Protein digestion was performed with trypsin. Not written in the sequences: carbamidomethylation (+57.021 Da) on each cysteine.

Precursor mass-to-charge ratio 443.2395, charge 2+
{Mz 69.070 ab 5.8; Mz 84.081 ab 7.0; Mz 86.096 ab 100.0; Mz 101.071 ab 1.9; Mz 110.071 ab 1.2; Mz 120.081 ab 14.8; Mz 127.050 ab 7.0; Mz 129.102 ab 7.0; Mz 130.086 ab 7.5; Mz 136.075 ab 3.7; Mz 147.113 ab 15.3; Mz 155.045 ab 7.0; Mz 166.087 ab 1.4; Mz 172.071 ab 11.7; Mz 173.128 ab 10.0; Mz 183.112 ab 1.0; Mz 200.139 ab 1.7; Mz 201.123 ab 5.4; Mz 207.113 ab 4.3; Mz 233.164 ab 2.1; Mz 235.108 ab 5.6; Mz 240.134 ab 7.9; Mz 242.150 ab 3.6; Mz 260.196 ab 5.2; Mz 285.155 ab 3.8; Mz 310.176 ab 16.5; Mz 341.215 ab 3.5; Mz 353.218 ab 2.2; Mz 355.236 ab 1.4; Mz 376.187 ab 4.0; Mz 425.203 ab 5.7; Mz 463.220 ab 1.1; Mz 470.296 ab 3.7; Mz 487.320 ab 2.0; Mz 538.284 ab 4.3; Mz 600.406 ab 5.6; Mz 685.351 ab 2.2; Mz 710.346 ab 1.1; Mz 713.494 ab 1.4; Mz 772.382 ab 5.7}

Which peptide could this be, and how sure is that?
ISFIDYK, 0.90 / ISFLDYK, 0.10

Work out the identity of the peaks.
mz,ion
84.081,immonium K-NH3
86.096,immonium L/I
120.081,immonium F
129.102,y1-H2O
130.086,y1-NH3
136.075,immonium Y
147.113,y1
173.128,a2
183.112,b2-H2O
201.123,b2
207.113,internal SF-CO
235.108,internal SF
310.176,y2
376.187,internal FID
425.203,y3
463.220,internal SFID
538.284,y4
685.351,y5
772.382,y6
Probable co-eluting peptide: GNLLQVIK [z=2] - b2 172.071, y2 260.196, b3 285.155, y4 487.320, y5 600.406, y6 713.494